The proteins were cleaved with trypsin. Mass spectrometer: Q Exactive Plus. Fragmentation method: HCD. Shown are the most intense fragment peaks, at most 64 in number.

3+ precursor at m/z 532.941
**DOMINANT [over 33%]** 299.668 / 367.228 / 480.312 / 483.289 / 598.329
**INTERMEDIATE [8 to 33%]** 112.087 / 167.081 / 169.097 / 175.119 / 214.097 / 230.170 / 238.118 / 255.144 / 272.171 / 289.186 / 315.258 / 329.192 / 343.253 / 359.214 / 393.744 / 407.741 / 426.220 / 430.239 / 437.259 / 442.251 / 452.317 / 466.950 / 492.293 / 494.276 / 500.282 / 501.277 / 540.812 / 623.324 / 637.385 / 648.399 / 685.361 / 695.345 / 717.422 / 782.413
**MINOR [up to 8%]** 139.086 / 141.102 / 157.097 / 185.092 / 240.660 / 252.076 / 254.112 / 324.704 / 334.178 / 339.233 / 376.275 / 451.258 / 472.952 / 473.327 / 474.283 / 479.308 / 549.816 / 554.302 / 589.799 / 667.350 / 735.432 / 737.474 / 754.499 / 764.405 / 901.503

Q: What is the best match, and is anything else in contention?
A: (+229.16)-HLPAS(+79.97)PSPAGTPR (very high)

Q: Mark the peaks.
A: 112.087 -> immonium R-NH3 | 141.102 -> int PA-CO | 157.097 -> int PS-CO | 167.081 -> int PS-H2O | 169.097 -> int PA | 175.119 -> y1 | 185.092 -> int PS | 230.170 -> cleaved tag | 240.660 -> b2++ | 255.144 -> y2-NH3 | 272.171 -> y2 | 289.186 -> b3++ | 299.668 -> y6++ | 324.704 -> b4++ | 334.178 -> y7-H2O++ | 339.233 -> a1 | 359.214 -> b5-H3PO4++ | 367.228 -> b1 | 407.741 -> b6-H3PO4++ | 426.220 -> y9-H3PO4++ | 430.239 -> y4 | 451.258 -> b7-H3PO4++ | 452.317 -> a2 | 480.312 -> b2 | 500.282 -> precursor-H3PO4+++ | 501.277 -> y5 | 598.329 -> y6 | 648.399 -> b4 | 667.350 -> y7-H2O | 685.361 -> y7 | 717.422 -> b5-H3PO4 | 764.405 -> y8-H2O | 782.413 -> y8 | 901.503 -> b7-H3PO4